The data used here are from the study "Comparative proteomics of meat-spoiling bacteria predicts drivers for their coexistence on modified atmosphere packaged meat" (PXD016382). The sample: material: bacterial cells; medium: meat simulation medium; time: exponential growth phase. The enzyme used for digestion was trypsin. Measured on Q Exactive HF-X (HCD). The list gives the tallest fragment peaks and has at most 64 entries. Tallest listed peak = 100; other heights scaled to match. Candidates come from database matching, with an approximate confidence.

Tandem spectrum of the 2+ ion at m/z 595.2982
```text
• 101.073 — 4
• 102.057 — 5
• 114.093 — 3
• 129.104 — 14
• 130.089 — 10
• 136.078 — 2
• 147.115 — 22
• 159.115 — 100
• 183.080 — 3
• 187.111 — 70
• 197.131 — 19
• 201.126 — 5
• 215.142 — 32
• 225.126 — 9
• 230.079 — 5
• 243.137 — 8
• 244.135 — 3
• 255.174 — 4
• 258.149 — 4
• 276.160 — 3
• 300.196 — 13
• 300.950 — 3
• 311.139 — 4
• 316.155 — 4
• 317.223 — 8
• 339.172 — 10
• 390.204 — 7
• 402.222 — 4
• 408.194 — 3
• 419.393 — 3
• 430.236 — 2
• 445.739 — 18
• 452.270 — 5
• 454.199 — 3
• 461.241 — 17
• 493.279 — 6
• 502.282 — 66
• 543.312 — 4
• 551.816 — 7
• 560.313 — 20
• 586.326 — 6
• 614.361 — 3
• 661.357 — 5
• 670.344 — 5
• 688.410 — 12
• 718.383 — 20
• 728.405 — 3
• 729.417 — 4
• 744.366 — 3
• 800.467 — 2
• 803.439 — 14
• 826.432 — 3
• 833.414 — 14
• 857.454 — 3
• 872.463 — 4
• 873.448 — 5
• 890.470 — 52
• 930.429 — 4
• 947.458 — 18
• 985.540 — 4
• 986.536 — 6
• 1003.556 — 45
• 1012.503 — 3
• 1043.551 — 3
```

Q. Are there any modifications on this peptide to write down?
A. No, there is none to report.

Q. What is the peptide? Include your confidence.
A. ELNDGTNEGLK
Reliability: 99%

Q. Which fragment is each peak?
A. a1 102.06 | y1-H2O 129.10 | y1-NH3 130.09 | y1 147.12 | a2 215.14 | b2-H2O 225.13 | b2 243.14 | y3-NH3 300.20 | y3 317.22 | b3-H2O 339.17 | b4-H2O 454.20 | y5 560.31 | y6 661.36 | y7 718.38 | y8 833.41 | y9-NH3 930.43 | y9 947.46
Further peaks fit a co-eluting peptide: SVLSDKVANEK (2+, m/z 595.33): b2 187.11 | y2 276.16 | y3 390.20 | y4 461.24 | y6 688.41 | b8 800.47 | y7 803.44 | y8 890.47 | y9 1003.56 | b10 1043.55